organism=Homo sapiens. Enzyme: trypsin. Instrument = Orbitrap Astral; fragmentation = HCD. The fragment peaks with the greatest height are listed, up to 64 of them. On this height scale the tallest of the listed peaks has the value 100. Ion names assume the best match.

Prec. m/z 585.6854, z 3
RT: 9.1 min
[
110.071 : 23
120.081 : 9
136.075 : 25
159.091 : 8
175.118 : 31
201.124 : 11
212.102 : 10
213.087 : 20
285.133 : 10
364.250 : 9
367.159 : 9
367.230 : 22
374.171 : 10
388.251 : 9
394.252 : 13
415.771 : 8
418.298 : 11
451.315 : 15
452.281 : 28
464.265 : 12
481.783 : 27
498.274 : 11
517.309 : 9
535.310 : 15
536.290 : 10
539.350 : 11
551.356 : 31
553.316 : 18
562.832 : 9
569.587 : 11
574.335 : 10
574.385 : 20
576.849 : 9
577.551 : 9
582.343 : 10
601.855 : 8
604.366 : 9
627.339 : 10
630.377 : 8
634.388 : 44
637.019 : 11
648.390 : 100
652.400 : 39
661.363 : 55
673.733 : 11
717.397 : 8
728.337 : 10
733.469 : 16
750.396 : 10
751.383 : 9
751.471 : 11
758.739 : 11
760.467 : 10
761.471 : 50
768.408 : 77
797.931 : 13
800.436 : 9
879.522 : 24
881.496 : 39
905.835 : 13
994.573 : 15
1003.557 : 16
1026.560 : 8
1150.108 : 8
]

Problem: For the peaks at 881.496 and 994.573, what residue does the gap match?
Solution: Peak-to-peak difference 113.077; matches leucine or isoleucine (L/I), residue mass 113.084.

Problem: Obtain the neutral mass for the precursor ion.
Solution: That works out to 1754.034 Da: (m/z − 1.00728) × 3.

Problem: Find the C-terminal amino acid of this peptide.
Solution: R (arginine).

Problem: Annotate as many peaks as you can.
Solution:
175.118,y1 +R
553.316,y5
768.408,y7 +TN
881.496,y8 +I
994.573,y9 +L
535.310,b2 +[TMTpro]-ET
648.390,b3 +L
761.471,b4 +I
536.290,y5-NH3
750.396,y7-H2O
751.383,y7-NH3
652.400,y12-H2O++
630.377,b3-H2O
110.071,Imm-H

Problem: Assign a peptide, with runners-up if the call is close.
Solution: [TMTpro]-ETLILITNGLHAR
Reliability: high, 98%

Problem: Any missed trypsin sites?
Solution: None.